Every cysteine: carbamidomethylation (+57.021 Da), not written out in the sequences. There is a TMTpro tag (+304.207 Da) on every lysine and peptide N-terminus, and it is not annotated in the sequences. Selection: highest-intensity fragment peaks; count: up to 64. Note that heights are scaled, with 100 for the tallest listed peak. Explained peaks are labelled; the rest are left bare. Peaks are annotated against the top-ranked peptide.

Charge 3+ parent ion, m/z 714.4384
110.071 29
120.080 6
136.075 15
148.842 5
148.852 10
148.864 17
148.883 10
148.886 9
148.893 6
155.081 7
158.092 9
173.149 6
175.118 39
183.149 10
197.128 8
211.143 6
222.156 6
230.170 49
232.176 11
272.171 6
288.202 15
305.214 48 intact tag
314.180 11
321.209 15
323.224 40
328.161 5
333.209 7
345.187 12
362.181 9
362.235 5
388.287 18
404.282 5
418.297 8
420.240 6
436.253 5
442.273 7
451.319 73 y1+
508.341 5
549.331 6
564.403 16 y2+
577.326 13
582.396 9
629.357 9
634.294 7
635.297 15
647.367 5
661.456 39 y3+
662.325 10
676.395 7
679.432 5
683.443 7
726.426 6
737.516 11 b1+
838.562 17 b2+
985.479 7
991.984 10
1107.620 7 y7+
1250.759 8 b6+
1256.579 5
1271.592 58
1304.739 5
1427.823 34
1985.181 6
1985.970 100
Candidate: KTPVSETEPLK
Assignment confidence: 0.99
Calculated mass: 2140.2925 Da; Precursor mass error: +0.4 ppm; Cleavages seen: 7 of 10; Protein's organism: Mus musculus; Observed mass: 2140.293 Da

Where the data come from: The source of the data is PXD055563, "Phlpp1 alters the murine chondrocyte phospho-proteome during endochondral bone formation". The sample analysed here came from Mus musculus. The study asks whether the phosphatases Phlpp1 and Phlpp2 regulate endochondral ossification and how their loss changes chondrocyte signaling. Chondrocytes from wild type, Phlpp1-/-, Phlpp2-/- and Phlpp1/2 double knockout mice were profiled by TMTpro-multiplexed total and phospho-proteomics, alongside transcriptomics. Conditions of this sample: material: chondrocytes; extract: total protein (unenriched); fraction: 10. The digest was prepared with trypsin. Acquisition was done on Orbitrap Fusion Lumos.